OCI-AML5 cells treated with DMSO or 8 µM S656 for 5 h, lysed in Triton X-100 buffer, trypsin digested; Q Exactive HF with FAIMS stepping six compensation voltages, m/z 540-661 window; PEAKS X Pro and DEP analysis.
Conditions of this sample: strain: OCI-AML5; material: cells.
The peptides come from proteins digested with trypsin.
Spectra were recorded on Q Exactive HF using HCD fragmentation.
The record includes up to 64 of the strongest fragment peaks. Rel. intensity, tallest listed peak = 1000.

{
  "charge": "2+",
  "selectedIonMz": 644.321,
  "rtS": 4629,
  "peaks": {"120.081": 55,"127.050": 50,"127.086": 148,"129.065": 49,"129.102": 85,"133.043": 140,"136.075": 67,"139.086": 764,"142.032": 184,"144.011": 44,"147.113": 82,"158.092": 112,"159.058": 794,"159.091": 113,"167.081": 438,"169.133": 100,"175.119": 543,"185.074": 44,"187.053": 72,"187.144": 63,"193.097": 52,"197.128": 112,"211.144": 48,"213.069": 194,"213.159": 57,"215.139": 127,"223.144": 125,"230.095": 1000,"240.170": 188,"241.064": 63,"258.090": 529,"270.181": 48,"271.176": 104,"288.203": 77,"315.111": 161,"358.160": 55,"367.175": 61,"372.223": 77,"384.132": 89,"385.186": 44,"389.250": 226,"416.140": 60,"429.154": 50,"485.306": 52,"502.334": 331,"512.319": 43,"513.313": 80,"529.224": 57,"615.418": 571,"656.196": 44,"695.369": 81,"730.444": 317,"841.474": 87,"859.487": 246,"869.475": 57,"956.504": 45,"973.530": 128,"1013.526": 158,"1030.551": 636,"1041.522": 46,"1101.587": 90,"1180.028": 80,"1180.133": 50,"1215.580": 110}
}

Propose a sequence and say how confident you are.
[Delta:H(2)C(2)]-C[Carbamidomethyl]AGNEDIITLR
Match confidence: fairly high, 90%
Runners-up: -

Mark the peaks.
mz,ion
129.065,AG internal
133.043,C(cam) immonium
158.092,y1-NH3
159.058,a1
175.119,y1
187.053,b1
187.144,IT-CO internal
197.128,IT-H2O internal
215.139,IT internal
230.095,a2
258.090,b2
271.176,y2-NH3
288.203,y2
315.111,b3
358.160,EDI internal
372.223,y3-NH3
389.250,y3
416.140,GNED internal
429.154,b4
485.306,y4-NH3
502.334,y4
615.418,y5
656.196,b6-NH3
730.444,y6
841.474,y7-H2O
859.487,y7
956.504,y8-NH3
973.530,y8
1013.526,y9-NH3
1030.551,y9
1101.587,y10

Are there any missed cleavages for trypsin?
Missed sites: 0.

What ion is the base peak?
The ion a2 accounts for m/z 230.095: the first 2 residues (CA), charge 1+, minus CO.

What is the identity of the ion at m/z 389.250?
m/z 389.250, ion y3, the last 3 residues (TLR), charge 1+.

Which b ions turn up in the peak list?
b1, b2, b3 and b4.